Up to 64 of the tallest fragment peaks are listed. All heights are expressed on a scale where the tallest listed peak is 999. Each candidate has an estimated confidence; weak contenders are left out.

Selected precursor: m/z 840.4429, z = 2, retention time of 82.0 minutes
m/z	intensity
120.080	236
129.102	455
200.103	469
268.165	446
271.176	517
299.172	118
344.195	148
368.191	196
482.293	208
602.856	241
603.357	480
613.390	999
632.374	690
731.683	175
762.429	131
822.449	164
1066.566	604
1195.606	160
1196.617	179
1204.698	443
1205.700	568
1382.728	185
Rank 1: AAGVSVEPFW(+3.99)PGLFAK
Conf.: weak
Measured neutral mass: 1678.871 Da
Peak identities: [(120.080, "imm. F"), (129.102, "y1-H2O"), (200.103, "b3"), (268.165, "int PGL"), (271.176, "a4"), (299.172, "b4"), (368.191, "b5-H2O"), (632.374, "y6"), (822.449, "y7"), (1066.566, "y9"), (1195.606, "y10"), (1196.617, "y10 M+1")]

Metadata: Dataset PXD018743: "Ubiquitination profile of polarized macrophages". The sample derives from Mus musculus. Sample details: material: macrophages; treatment: lipopolysaccharide; extract: K-ε-GG ubiquitin remnant peptide enrichment. Proteins were subjected to digestion with trypsin. The mass spectrometer used was Q Exactive, with HCD as the fragmentation method.